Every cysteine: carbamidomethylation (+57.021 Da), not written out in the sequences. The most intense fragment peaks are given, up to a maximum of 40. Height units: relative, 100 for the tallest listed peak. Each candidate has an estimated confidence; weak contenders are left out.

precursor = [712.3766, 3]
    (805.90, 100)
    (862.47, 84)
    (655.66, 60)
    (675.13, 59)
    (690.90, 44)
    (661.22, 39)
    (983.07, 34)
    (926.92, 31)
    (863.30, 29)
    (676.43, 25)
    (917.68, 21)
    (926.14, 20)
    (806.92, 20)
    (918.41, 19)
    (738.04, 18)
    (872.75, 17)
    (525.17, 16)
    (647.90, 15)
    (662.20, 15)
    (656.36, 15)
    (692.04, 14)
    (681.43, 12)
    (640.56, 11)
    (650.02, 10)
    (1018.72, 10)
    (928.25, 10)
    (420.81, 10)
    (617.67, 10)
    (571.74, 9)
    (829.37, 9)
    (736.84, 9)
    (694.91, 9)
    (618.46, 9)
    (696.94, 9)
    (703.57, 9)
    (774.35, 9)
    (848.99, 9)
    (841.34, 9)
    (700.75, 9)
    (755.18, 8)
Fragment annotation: 525.17 (b5) | 571.74 (y10++) | 655.66 (y17+++) | 661.22 (y5) | 662.20 (y5 isotope) | 681.43 (b13++) | 690.90 (y12++) | 738.04 (b14++) | 755.18 (b7) | 774.35 (y6) | 805.90 (y14++) | 862.47 (y15++) | 926.92 (y16++) | 983.07 (y17++) | 1018.72 (y18++)
Shortlist:
  VAIQLN[Deamidated]DTHPSLAIPELM[Oxidation]R (confidence 75%)
  VAIQLN[Deamidated]DTHPSLAIP[Oxidation]ELMR (confidence 15%)

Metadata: The protease here was trypsin. Fragmentation was carried out by CID. Fragment m/z values are accurate only to about 0.5.